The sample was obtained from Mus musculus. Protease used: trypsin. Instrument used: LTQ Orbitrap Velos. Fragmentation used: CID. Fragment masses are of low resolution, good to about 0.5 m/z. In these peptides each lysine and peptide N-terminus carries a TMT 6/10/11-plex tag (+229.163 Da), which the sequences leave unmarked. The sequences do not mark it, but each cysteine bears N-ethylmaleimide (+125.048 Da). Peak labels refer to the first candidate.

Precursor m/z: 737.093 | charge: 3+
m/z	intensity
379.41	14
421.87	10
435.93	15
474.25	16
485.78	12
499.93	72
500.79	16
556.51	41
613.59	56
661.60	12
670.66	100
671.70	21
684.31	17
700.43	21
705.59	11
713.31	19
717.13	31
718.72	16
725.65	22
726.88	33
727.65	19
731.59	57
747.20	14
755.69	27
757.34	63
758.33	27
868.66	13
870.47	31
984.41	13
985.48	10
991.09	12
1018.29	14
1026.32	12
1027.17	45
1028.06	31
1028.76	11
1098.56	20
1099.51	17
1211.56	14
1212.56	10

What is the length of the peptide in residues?
It has 15 residues.

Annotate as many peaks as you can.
{"474.25": "y3+", "757.34": "y6+", "870.47": "y7+", "984.41": "y8+", "1098.56": "y9+", "1211.56": "y10+", "499.93": "b5++", "556.51": "b6++", "613.59": "b7++", "868.66": "b12++", "1018.29": "b14++", "379.41": "b3++ or y6++", "435.93": "y7++ or b4++", "661.60": "b8-H2O++ or y11-H2O++", "670.66": "b8++ or y11++", "700.43": "b2+ or y5+", "726.88": "y12++ or b9++", "755.69": "b10++ or y13++", "758.33": "y6+ M+1", "985.48": "y8+ M+1", "1099.51": "y9+ M+1", "1212.56": "y10+ M+1"}

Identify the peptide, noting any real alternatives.
KLGLQLNNLGPEACR
Posterior probability: 0.99

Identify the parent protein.
NLR family member X1 (Nlrx1, Q3TL44), residues 754 to 768.

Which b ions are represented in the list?
b5, b6, b7, b12 and b14.

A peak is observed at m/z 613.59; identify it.
That peak, m/z 613.59, is b7++: the first 7 residues (KLGLQLN), charge 2+.

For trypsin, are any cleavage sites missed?
No cut occurred after K1, so the count is 1.